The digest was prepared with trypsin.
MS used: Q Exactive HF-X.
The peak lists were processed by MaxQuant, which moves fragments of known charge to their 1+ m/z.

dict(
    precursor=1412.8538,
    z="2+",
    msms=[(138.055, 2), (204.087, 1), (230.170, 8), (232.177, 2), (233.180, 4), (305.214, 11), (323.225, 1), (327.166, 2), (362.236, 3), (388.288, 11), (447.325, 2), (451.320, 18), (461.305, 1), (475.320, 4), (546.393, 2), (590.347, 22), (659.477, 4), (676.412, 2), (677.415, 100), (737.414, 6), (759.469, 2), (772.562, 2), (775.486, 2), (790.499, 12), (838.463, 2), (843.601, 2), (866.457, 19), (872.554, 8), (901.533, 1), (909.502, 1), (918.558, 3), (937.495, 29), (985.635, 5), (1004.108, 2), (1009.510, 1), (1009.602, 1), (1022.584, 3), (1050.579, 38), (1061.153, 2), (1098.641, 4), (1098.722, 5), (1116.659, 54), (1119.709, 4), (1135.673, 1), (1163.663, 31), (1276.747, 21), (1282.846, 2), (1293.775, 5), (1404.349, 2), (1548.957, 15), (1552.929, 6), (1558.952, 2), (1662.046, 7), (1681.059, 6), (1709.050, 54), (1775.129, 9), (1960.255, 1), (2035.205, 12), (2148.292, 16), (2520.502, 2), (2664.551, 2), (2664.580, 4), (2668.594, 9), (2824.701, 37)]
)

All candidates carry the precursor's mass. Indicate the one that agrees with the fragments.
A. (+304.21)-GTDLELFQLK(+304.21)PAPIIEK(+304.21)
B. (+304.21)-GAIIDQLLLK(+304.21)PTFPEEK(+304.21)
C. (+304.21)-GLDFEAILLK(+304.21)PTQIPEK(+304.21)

(+304.21)-GLDFEAILLK(+304.21)PTQIPEK(+304.21), candidate C. The b and y ions that match come to 2 for A, 2 for B and 20 for C.

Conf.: almost certain
Peak assignments: {"451.320": "y1", "677.415": "y3", "790.499": "y4", "918.558": "y5", "1116.659": "y7", "1548.957": "y8", "1662.046": "y9", "1775.129": "y10", "362.236": "b1", "475.320": "b2", "590.347": "b3", "737.414": "b4", "866.457": "b5", "937.495": "b6", "1050.579": "b7", "1163.663": "b8", "1276.747": "b9", "1709.050": "b10", "2035.205": "b13", "2148.292": "b14", "901.533": "y5-NH3", "1098.641": "y7-H2O", "1009.602": "b13-NH3++", "447.325": "a2", "838.463": "a5", "909.502": "a6", "1022.584": "a7", "1135.673": "a8", "1681.059": "a10", "1404.349": "precursor-NH3++", "2824.701": "precursor", "327.166": "internal PTQ", "546.393": "internal LK(+304.21)", "659.477": "internal LLK(+304.21)", "759.469": "internal K(+304.21)PTQ", "772.562": "internal ILLK(+304.21)", "305.214": "cleaved tag"}